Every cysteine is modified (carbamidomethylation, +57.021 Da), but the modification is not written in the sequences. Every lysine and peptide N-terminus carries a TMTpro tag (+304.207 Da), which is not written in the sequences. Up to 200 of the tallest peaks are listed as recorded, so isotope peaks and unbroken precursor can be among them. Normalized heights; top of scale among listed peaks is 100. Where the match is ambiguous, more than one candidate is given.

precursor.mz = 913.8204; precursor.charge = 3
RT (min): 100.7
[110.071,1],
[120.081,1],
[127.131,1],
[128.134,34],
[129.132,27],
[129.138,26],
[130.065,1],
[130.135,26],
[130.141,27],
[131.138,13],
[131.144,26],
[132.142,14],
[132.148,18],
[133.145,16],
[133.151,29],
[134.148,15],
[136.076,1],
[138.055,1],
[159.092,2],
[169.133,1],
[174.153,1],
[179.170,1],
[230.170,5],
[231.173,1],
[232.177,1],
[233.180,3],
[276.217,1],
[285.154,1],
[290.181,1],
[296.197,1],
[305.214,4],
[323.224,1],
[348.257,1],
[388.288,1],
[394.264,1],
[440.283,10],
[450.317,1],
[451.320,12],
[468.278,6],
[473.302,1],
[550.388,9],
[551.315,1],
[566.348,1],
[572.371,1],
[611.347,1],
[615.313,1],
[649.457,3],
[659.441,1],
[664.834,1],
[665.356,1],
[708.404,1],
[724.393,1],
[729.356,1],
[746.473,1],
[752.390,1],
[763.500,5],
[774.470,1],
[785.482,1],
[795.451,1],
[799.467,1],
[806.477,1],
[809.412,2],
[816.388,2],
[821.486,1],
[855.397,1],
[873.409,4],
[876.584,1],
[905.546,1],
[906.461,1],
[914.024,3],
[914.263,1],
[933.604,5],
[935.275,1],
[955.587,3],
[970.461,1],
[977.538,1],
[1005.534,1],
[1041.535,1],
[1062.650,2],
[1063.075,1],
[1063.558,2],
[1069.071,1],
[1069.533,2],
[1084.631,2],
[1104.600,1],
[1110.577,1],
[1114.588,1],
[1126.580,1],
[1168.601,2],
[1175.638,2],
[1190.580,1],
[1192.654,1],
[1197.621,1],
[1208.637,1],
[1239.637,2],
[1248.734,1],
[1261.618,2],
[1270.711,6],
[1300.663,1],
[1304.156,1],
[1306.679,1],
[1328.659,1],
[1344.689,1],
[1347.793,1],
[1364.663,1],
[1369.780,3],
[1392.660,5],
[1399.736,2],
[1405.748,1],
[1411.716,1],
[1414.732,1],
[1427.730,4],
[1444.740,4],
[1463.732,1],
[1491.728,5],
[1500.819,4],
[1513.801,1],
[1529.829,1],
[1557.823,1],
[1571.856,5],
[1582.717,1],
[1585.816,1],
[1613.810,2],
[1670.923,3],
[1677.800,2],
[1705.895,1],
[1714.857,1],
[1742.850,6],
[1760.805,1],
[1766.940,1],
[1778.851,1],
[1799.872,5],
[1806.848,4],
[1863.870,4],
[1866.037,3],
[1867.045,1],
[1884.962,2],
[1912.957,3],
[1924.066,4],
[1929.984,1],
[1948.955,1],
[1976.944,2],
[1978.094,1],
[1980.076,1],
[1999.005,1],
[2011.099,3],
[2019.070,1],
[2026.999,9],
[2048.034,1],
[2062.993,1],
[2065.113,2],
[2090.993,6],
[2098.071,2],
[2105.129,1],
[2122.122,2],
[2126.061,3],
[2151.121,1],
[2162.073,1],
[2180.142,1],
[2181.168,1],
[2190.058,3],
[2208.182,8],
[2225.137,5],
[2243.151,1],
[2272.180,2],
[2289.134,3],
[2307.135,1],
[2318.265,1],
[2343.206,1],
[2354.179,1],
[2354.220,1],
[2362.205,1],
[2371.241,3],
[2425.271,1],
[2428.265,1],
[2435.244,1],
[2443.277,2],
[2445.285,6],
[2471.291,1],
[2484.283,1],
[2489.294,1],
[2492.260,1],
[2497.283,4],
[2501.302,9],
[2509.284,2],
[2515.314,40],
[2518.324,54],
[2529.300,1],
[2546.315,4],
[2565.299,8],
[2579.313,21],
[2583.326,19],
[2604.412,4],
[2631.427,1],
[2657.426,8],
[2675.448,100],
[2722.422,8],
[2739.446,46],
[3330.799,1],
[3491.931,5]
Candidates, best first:
- YM(ox)NSGPVVAMVWEGLNVVK + a sodium ion in place of a proton (+21.982 Da) (site open) - very likely, 90%
From protein: Nucleoside diphosphate kinase B (Nme2, P19804)
Taxon: Rattus norvegicus
Peaks accounted for: 127.13: tag reporter, 128.13: tag reporter, 129.13: tag reporter, 129.14: tag reporter, 130.14: tag reporter, 130.14: tag reporter, 131.14: tag reporter, 131.14: tag reporter, 132.14: tag reporter, 132.15: tag reporter, 133.15: tag reporter, 133.15: tag reporter, 134.15: tag reporter, 136.08: imm. Y, 159.09: imm. W, 285.15: int. GLN, 296.20: int. PVV, 305.21: whole tag, 440.28: a1, 451.32: y1, 468.28: b1, 550.39: y2, 551.32: b2-CH4SO, 615.31: b2, 649.46: y3, 665.36: b3-CH4SO, 729.36: b3, 746.47: y4-NH3, 752.39: b4-CH4SO, 763.50: y4, 809.41: b5-CH4SO, 816.39: b4, 855.40: b5-H2O, 873.41: b5, 876.58: y5, 906.46: b6-CH4SO, 933.60: y6, 970.46: b6, 1005.53: b7-CH4SO, 1041.54: a7, 1063.08: y17++, 1069.53: b7, 1084.63: y7, 1104.60: b8-CH4SO, 1168.60: b8, 1175.64: b9-CH4SO, 1239.64: b9, 1270.71: y8, 1306.68: b10-CH4SO, 1369.78: y9, 1405.75: b11-CH4SO, 1500.82: y10, 1571.86: y11, 1670.92: y12, 1742.85: b13-CH4SO, 1778.85: a13, 1799.87: b14-CH4SO, 1806.85: b13, 1863.87: b14, 1912.96: b15-CH4SO, 1924.07: y15, 1948.96: a15, 1976.94: b15, 2011.10: y16, 2027.00: b16-CH4SO, 2062.99: a16, 2090.99: b16, 2126.06: b17-CH4SO, 2162.07: a17, 2190.06: b17, 2208.18: y18-CH4SO, 2225.14: b18-CH4SO, 2272.18: y18, 2289.13: b18, 2739.45: prec

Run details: Source species: Rattus norvegicus. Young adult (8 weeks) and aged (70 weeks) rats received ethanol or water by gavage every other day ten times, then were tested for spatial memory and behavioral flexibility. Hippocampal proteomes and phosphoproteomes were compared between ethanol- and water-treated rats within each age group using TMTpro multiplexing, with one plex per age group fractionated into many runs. Sample details: material: hippocampus; time: aged (70 weeks old at start); tmt mix: ethanol gavage and water gavage rats; fraction: 15. Digestion was done with trypsin. Instrument | Q Exactive HF.